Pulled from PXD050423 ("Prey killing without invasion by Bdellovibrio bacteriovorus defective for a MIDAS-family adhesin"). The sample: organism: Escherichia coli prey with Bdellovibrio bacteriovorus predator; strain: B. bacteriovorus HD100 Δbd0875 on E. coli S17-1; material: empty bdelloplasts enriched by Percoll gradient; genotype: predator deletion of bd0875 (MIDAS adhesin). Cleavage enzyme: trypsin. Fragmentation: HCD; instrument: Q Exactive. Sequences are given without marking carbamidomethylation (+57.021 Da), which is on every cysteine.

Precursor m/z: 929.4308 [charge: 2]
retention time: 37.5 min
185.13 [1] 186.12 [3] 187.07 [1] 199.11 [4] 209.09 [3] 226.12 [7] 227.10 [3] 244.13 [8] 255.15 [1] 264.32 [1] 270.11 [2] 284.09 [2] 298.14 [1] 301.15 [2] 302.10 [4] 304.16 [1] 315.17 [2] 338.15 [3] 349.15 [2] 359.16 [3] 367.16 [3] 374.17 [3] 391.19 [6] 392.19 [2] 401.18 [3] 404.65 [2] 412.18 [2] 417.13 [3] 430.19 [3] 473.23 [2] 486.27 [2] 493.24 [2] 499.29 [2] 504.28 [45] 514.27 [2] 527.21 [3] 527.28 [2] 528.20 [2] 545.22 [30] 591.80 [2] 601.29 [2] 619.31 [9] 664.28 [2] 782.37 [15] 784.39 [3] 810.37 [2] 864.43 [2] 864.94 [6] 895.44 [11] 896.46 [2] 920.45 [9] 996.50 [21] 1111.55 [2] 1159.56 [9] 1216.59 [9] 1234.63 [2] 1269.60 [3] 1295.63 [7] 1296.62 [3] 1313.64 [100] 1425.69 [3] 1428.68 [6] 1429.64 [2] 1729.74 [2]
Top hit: KDGEDPGYTLYDLSER
Chance of being right: 0.99
Modified residues: none
Molecular formula: C80H120N20O31
Theoretical neutral mass: 1856.8428 Da
Cleavages seen: 14 of 15
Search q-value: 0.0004
Observed mass: 1856.847 Da
Cleavage: one end was not made by the enzyme
Order not shown by the fragments: E15-R16
Marked peaks:
187.07 → int(GE)
226.12 → b2-H2O
227.10 → b2-NH3
244.13 → b2
270.11 → int(DPG)
284.09 → int(DGE-H2O)
301.15 → b3
302.10 → int(DGE)
304.16 → y2
374.17 → y3-NH3
391.19 → y3
412.18 → b4-H2O
417.13 → int(DGED)
430.19 → b4
486.27 → y4-H2O
504.28 → y4
527.21 → b5-H2O
528.20 → b5-NH3
545.22 → b5
601.29 → y5-H2O
619.31 → y5
782.37 → y6
895.44 → y7
996.50 → y8
1159.56 → y9
1216.59 → y10
1295.63 → y11-H2O
1296.62 → y11-NH3
1313.64 → y11
1428.68 → y12
1729.74 → y15